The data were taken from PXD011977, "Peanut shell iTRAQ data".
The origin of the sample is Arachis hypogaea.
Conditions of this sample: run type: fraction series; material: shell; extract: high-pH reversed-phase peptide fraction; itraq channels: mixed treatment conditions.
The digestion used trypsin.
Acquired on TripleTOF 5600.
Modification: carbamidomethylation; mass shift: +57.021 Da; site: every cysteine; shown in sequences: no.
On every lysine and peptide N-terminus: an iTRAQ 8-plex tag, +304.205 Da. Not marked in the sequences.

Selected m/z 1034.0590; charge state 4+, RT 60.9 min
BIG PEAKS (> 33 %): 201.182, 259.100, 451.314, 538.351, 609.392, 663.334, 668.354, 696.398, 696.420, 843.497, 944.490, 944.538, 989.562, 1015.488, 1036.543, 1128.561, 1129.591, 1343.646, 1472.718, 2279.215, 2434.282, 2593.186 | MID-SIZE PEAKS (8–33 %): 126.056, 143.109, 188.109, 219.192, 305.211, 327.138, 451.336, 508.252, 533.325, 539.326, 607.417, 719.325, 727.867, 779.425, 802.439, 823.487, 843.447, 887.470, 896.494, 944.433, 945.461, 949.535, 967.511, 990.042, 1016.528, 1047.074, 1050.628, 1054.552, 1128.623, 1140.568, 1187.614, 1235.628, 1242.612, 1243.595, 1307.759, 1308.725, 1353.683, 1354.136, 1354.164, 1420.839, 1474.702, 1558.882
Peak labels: 451.31 [y1 +K] | 607.42 [y2 +R] | 823.49 [y4 +TD] | 1050.63 [y6 +VQ] | 1307.76 [y8 +AW] | 1420.84 [y9 +L] | 896.49 [y12++ +FSH] | 989.56 [y14++ +SV] | 1047.07 [y15++ +D] | 2279.22 [y17 +SV] | 668.35 [b3 +YAE] | 1015.49 [b6 +FEA] | 1242.61 [b8 +LN] | 1472.72 [b10 +TE] | 305.21 [tag ion]
Best match: YAEFEALNTEILGVSVDSVFSHLAWVQTDRK
Confidence: fairly confident
Competing matches: none close
Chemical formula: C174[13C]14H290N46[15N]2O56; Precursor mass error: +8.2 ppm; Backbone bonds with an ion: 14 of 30; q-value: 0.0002; From protein: thioredoxin-dependent peroxiredoxin (Ahy_A02g005667, A0A445E7Y2); Location: 132-162; Organism: Arachis hypogaea; Measured neutral mass: 4132.207 Da; Order not shown by the fragments: Y1-E3, F4-A6, L7-N8, T9-E10, I11-V14, S15-V16, S18-V19, F20-H22, A24-W25, V26-Q27, T28-D29